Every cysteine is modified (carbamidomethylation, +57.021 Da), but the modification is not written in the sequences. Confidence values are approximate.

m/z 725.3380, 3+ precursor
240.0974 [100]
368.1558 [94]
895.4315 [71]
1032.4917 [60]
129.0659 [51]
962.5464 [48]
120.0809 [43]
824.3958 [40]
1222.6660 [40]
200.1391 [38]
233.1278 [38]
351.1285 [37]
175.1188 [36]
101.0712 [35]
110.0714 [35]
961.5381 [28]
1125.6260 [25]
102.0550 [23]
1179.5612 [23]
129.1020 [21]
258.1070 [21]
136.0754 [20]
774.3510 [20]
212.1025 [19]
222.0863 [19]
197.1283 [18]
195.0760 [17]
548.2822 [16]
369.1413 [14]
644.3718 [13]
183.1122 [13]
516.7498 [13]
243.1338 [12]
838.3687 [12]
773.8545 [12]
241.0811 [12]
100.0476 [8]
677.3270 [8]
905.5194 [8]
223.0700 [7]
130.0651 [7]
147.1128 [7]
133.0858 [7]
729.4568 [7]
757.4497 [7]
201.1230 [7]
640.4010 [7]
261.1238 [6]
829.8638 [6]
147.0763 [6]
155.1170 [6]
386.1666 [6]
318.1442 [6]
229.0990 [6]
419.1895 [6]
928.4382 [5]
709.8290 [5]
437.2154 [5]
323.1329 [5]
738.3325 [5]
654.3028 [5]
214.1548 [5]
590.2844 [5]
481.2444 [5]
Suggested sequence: (pyro)-QQQLEQEQFHAFEEMIR
Estimated confidence: 0.99
Mods: cyclisation to pyroglutamate on the N-terminus
Molecular formula: C95H140N26O31S
Monoisotopic mass: 2172.9899 Da
Protein's organism: Homo sapiens
Measured neutral mass: 2172.992 Da
Order not shown by the fragments: Q1-Q2, E5-Q8, E14-I16
Peak identities: y1 at 175.1188 | y4 at 548.2822 | y5 at 677.3270 | y6 at 824.3958 | y7 at 895.4315 | y8 at 1032.4917 | y8++ at 516.7498 | y9 at 1179.5612 | y9++ at 590.2844 | b2 at 240.0974 | b3 at 368.1558 | b4 at 481.2444 | y11-H2O++ at 709.8290 | y12-H2O++ at 773.8545 | y12-NH3++ at 774.3510 | b2-H2O at 222.0863 | b2-NH3 at 223.0700 | b3-NH3 at 351.1285 | a2 at 212.1025 | internal-LE at 243.1338 | internal-EQ at 258.1070 | internal-QEQ at 386.1666 | imm(Q) at 101.0712 | imm(E) at 102.0550 | imm(H) at 110.0714 | imm(F) at 120.0809

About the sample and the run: Species sampled: Homo sapiens. Experimental condition: strain: SW480; material: cells; extract: cytoplasmic fraction; treatment: KP772; method: shotgun LC-MS/MS, Q Exactive. For digestion, trypsin was used. Spectra were acquired by HCD fragmentation.